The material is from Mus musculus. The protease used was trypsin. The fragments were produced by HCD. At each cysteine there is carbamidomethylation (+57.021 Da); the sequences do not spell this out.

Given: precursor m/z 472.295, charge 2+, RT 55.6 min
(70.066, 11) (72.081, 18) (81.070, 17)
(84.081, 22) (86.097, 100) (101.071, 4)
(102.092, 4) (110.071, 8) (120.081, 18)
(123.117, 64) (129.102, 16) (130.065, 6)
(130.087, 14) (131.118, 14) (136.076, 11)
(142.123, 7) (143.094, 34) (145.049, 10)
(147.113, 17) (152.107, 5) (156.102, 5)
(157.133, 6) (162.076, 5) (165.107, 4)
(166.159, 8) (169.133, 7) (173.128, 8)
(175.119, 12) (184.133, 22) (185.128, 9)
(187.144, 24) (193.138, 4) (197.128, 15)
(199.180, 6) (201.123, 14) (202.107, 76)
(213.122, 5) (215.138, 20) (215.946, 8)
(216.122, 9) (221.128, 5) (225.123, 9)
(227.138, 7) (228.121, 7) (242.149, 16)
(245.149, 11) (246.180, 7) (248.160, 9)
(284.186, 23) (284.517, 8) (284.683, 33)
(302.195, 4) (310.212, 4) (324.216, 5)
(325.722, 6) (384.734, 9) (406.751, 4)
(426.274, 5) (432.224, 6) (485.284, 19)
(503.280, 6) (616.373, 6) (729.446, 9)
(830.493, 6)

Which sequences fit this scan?
* LTLLQEVK (99%)

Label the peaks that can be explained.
{"72.08": "immonium V", "84.08": "immonium K-NH3", "86.10": "immonium L/I", "101.07": "immonium Q", "129.10": "y1-H2O", "130.09": "y1-NH3", "147.11": "y1", "187.14": "a2", "197.13": "b2-H2O", "215.14": "b2", "246.18": "y2", "310.21": "b3-H2O", "503.28": "y4", "729.45": "y6", "830.49": "y7"}